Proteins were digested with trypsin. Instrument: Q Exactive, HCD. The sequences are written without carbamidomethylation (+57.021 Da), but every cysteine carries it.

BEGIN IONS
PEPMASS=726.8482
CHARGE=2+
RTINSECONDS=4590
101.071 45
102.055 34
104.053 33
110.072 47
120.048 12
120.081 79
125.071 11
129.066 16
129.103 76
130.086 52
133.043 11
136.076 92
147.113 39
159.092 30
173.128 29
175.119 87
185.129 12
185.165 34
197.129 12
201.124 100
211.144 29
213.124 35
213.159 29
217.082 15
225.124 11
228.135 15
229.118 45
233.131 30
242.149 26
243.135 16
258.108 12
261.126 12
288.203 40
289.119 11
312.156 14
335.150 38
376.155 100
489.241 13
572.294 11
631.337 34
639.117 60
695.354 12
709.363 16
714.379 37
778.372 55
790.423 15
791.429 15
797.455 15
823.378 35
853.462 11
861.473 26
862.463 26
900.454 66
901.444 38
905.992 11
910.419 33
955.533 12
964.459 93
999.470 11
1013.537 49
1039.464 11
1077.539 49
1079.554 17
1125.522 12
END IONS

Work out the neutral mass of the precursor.
M = (m/z − 1.00728) × 2 = 1451.682 Da.

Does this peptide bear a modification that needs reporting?
Yes, the peptide has oxidation on M3 and oxidation on M6.

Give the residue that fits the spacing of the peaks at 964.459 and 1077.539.
Subtraction gives 113.080, which matches the residue mass of leucine or isoleucine (L/I) (113.084).

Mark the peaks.
175.119 y1 +R, 288.203 y2 +I, 631.337 y5 +EDV, 778.372 y6 +M[Oxidation], 964.459 y7 +W, 1077.539 y8 +L, 229.118 b2 +DL, 376.155 b3 +M[Oxidation], 489.241 b4 +L, 714.379 y6-CH4SO, 900.454 y7-CH4SO, 1013.537 y8-CH4SO, 312.156 b3-CH4SO, 201.124 a2, 102.055 imm E, 104.053 imm M, 159.092 imm W

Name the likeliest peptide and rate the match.
DLM[Oxidation]LWM[Oxidation]EDVIR, probability 99%